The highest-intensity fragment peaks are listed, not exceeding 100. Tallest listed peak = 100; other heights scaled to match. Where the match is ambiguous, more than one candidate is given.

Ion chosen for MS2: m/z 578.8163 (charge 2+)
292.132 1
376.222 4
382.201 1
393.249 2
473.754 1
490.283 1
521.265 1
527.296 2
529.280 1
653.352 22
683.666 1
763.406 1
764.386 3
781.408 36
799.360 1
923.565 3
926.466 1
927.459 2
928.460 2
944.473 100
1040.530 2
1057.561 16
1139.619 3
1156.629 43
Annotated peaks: {"y3+": 490.283, "y4+": 653.352, "y5+": 781.408, "y6+": 944.473, "y7+": 1057.561, "y7++": 529.280, "b3+": 376.222, "y5-H2O+": 763.406, "y5-NH3+": 764.386, "y5-H2O++": 382.201, "y6-H2O+": 926.466, "y7-NH3+": 1040.530, "parent+": 1156.629}
Call: VLYQYK(hib)EK (0.85) / something unlisted (0.15)
PTMs: hydroxyisobutyrylation on K6
Formula: C55H85N11O16
Calculated mass: 1155.6176 Da
Mass error: +0.4 ppm
Taxon: Mus musculus

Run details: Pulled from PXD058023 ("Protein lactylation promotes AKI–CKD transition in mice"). Organism of origin: Mus musculus. Conditions of this sample: material: kidney. Proteins were digested with trypsin. Data were collected on timsTOF Pro. Fragments with a clear isotope pattern were recalculated as singly charged ions.